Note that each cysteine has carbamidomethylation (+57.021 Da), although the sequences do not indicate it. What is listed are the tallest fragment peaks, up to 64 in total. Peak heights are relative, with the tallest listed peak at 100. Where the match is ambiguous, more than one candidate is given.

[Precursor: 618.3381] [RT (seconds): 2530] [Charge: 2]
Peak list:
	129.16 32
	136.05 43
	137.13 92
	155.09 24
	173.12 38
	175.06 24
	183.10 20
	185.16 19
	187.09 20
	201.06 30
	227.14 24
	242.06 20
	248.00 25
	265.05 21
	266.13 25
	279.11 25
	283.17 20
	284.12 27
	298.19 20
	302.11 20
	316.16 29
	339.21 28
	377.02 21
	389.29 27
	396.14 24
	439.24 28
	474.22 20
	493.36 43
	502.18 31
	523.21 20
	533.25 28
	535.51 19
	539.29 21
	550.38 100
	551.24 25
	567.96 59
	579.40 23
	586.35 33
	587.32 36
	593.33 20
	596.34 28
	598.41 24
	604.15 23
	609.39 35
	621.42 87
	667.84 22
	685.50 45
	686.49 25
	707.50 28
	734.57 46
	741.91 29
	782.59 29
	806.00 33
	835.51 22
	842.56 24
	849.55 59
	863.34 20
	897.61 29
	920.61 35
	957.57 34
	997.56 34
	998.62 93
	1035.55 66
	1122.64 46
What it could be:
1. LSDADLAGPLQK[+8.0142] (99%)
Calculated mass: 1234.6649 Da | Error: -2.6 ppm | Intensity explained: 41% | Cleavages seen: 10 of 11 | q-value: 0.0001 | From protein: Condensin complex subunit 1 (NCAPD2, Q15021) | Protein positions: 441-452 | Order not shown by the fragments: P9-L10
Peak labels: 550.38 y5; 137.13 y1-H2O; 621.42 y6; 1035.55 y10; 849.55 y8; 734.57 y7; 1122.64 y11; 493.36 y4; 173.12 a2; 609.39 p-H2O^2+; 920.61 y9; 502.18 b5; 201.06 b2; 316.16 b3; 551.24 y5 M+1; 155.09 y1; 474.22 a5; 183.10 b2-H2O; 283.17 y2; 298.19 b3-H2O

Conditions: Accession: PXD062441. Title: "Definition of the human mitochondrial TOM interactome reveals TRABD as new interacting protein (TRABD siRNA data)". The sample was sourced from Homo sapiens. Sample conditions: strain: HEK293 Flp-In T-REx; material: whole cell lysate; medium: SILAC DMEM high glucose with 10% dialyzed FBS; time: 72 h after siRNA transfection; silac mix: TRABD siRNA versus non-targeting siRNA. Proteolysis: trypsin. Acquisition details: instrument Orbitrap Ascend, fragmentation HCD. Fragment m/z values are accurate only to about 0.5.